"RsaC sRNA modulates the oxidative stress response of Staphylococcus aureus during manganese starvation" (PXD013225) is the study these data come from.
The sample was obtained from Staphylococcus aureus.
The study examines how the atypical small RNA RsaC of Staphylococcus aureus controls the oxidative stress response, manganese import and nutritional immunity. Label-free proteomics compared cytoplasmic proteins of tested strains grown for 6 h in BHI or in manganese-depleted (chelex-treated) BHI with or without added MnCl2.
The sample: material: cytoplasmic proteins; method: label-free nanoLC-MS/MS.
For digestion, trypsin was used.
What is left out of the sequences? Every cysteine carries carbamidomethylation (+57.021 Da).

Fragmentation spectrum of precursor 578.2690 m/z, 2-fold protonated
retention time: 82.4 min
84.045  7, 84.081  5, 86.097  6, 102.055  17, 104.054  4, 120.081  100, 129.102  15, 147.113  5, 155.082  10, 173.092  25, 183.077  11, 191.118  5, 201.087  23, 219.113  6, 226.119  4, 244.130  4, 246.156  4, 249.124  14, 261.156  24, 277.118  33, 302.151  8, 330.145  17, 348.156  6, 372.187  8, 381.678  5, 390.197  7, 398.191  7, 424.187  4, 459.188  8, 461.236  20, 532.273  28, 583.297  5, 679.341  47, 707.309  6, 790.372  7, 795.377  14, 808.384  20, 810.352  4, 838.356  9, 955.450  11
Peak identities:
84.045	Imm-E-18
84.081	Imm-K-17
102.055	a1
120.081	Imm-F
129.102	y1-18
147.113	y1
173.092	a2
183.077	b2-18
191.118	internal AF-28
201.087	b2
219.113	internal AF
244.130	y2-17
249.124	internal FE-28
261.156	y2
277.118	internal FE
330.145	b3-18
348.156	b3
372.187	y3-18
390.197	y3
424.187	internal FEF
459.188	b4-18
461.236	y4
532.273	y5
679.341	y6
790.372	y7-18
808.384	y7
955.450	y8
Best candidate: EAFEFAAENK (secure)
Modified residues: none; Calculated monoisotopic mass: 1154.5244 Da; Error: -0.8 ppm; Matched intensity: 85%; Cleavages seen: 8 of 9; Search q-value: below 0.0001; Protein: Alcohol dehydrogenase (adh, Q99W07)
Probably mixed in: SGERYNMVPDHAEAR [z=3] - y2 246.156, y5 583.297, b6 707.309, y7 795.377, b7 838.356